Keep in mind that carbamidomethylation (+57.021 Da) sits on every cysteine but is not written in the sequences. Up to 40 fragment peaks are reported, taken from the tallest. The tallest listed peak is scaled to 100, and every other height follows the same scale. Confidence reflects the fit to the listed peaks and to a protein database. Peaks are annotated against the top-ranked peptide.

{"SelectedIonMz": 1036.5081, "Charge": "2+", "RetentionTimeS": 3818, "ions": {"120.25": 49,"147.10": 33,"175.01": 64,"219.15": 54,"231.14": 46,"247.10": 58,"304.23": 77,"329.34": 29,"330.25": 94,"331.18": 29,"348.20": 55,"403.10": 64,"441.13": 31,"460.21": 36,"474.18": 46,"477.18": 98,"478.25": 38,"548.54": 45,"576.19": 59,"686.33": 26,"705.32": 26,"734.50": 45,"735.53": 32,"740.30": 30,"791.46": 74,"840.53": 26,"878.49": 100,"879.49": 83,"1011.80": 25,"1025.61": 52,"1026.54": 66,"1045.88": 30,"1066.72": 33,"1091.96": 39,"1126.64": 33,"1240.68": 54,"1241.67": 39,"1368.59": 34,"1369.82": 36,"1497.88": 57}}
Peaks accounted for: y1 +R (175.01), y2 +E (304.23), y3 +V (403.10), y4 +A (474.18), y6 +PY (734.50), y7 +G (791.46), y8 +S (878.49), y9 +F (1025.61), y10 +T (1126.64), y11 +N (1240.68), y12 +Q (1368.59), b2 +FV (247.10), b3 +T (348.20), b4 +E (477.18), b5 +V (576.19), b3-H2O (330.25), b6-H2O (686.33), a2 (219.15), y13-H2O++ or y13-NH3++ (740.30), b4 iso1 (478.25), y11 iso1 (1241.67)
What it could be:
1) FVTEVQQNTFSGPYAVER (near certain)
Modifications: none | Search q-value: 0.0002 | Observed mass: 2071.002 Da | Stretches of unproven order: F1-V2, P13-Y14

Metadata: Sampled organism(s): Methylorubrum extorquens PA1. The sample: strain: PA1; material: bacterial cells. Digested with trypsin. Tandem mass spectra were obtained on Orbitrap Fusion by means of HCD fragmentation. Expect fragment mass errors of up to 0.5 m/z.